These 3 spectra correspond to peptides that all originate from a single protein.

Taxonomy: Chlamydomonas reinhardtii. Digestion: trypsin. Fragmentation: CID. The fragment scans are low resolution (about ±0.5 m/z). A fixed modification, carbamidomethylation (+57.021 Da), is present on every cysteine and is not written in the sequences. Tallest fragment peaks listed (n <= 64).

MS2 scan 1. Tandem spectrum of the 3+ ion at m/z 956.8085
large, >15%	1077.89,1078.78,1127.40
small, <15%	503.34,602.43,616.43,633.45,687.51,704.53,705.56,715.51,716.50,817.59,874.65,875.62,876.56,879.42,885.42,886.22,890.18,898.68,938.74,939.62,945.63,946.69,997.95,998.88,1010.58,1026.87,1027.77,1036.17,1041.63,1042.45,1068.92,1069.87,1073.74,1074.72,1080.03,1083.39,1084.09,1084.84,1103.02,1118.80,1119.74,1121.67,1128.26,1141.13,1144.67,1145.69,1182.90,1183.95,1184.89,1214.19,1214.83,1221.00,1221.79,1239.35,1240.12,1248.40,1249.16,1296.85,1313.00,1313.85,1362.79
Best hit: LMEELVPFMDHGPLDAGAAGIAQINMK
Probability correct: 0.99
Fragment annotation:
- y5, 633.45
- y6, 704.53
- y7, 817.59
- y8, 874.65
- y9, 945.63
- y11, 1073.74
- y12, 1144.67
- y21²⁺, 1077.89
- y22²⁺, 1127.40
- y23²⁺, 1183.95
- y24²⁺, 1248.40
- y25²⁺, 1313.00
- b4, 503.34
- b6, 715.51
- y6+i, 705.56
- b6+i, 716.50
- y8+i, 875.62
- y9+i, 946.69
- y11+i, 1074.72
- y12+i, 1145.69

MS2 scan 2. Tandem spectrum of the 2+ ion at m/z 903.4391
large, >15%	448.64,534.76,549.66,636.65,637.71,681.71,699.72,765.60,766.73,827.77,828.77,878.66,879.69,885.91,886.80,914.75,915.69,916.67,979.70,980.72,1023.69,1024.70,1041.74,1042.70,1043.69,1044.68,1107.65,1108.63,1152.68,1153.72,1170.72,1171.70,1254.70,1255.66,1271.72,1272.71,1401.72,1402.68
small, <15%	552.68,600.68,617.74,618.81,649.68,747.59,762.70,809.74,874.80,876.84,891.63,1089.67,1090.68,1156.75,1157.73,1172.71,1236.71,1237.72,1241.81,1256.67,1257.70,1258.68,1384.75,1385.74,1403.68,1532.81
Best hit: GTFVFFQTLESTTDGR
Probability correct: 0.99
Fragment annotation:
- y4, 448.64
- y5, 549.66
- y6, 636.65
- y7, 765.60
- y8, 878.66
- y9, 979.70
- y10, 1107.65
- y11, 1254.70
- y12, 1401.72
- b5, 552.68
- b6, 699.72
- b7, 827.77
- b9, 1041.74
- b10, 1170.72
- b11, 1257.70
- y7-H2O, 747.59
- y10-H2O, 1089.67
- y11-H2O, 1236.71
- y12-NH3, 1384.75
- b6-H2O, 681.71
- b7-H2O, 809.74
- b9-H2O, 1023.69
- b10-H2O, 1152.68
- y6+i, 637.71
- y7+i, 766.73
- y8+i, 879.69
- y9+i, 980.72
- b9+i, 1042.70
- y10+i, 1108.63
- b10+i, 1171.70
- y11-H2O+i, 1237.72
- y11+i, 1255.66
- b11+i, 1258.68
- y12-NH3+i, 1385.74
- y12+i, 1402.68

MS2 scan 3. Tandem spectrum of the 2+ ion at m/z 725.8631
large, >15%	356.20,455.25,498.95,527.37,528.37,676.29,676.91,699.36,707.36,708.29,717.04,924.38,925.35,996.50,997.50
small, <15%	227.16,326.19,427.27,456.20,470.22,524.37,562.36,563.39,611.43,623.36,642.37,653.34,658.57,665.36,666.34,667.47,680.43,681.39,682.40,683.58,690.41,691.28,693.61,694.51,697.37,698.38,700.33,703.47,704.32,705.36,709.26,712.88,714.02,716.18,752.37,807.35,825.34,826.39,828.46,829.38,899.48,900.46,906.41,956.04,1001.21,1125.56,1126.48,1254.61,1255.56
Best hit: VPEEPAEGDPAALR
Probability correct: 0.99
Fragment annotation:
- y5, 527.37
- y6, 642.37
- y7, 699.36
- y8, 828.46
- y9, 899.48
- y10, 996.50
- y10²⁺, 498.95
- y11, 1125.56
- y12, 1254.61
- y13²⁺, 676.29
- b3, 326.19
- b4, 455.25
- b6, 623.36
- b7, 752.37
- b9, 924.38
- b9-H2O, 906.41
- a4, 427.27
- a5, 524.37
- parent-H2O²⁺, 717.04
- b4+i, 456.20
- y5+i, 528.37
- y7+i, 700.33
- y8+i, 829.38
- y9+i, 900.46
- b9+i, 925.35
- y10+i, 997.50
- y11+i, 1126.48
- y12+i, 1255.56

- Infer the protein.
  Uncharacterized protein (CHLRE_03g191150v5, A8IRX8).

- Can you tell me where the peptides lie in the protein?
  GTFVFFQTLESTTDGR (226-241), LMEELVPFMDHGPLDAGAAGIAQINMK (286-312), VPEEPAEGDPAALR (434-447).

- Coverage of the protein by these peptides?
  57 of the 523 residues, or 11%.